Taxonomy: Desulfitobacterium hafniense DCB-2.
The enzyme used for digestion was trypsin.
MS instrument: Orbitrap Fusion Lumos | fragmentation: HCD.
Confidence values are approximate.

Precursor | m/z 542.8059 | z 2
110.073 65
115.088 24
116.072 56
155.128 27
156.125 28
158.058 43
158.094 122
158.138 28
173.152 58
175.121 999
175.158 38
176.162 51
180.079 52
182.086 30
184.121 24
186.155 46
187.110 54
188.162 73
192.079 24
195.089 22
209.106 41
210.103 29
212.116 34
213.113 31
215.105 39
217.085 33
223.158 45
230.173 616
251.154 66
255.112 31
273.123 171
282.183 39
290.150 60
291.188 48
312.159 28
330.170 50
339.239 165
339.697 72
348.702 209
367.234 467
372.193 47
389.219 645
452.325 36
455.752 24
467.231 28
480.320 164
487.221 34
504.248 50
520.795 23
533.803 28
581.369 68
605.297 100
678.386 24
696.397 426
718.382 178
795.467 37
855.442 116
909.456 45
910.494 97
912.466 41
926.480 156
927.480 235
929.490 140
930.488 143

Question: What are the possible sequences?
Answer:
1. (+229.16)-HLTDVDR (prob. 0.99)

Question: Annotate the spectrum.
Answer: y_1 (175.121) | y_2 (290.150) | y_3 (389.219) | y_4 (504.248) | y_5 (605.297) | y_6 (718.382) | b_1 (367.234) | b_2 (480.320) | b_3 (581.369) | b_4 (696.397) | b_4++ (348.702) | b_5 (795.467) | b_6 (910.494) | b_6++ (455.752) | y_1-NH3 (158.094) | y_2-NH3 (273.123) | y_3-NH3 (372.193) | y_4-NH3 (487.221) | b_4-H2O (678.386) | b_4-H2O++ (339.697) | a_1 (339.239) | a_2 (452.325) | precursor-H2O++ (533.803) | int DV-CO (187.110) | int DV (215.105) | int TD (217.085) | int LTD-H2O (312.159) | int LTD (330.170) | immonium H (110.073) | tag ion (230.173)

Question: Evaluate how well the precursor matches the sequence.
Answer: Theory gives m/z 542.8011; the error is then +8.9 ppm.

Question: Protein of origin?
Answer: Redox-sensing transcriptional repressor Rex (rex, B8FVF9), residues 20 to 26.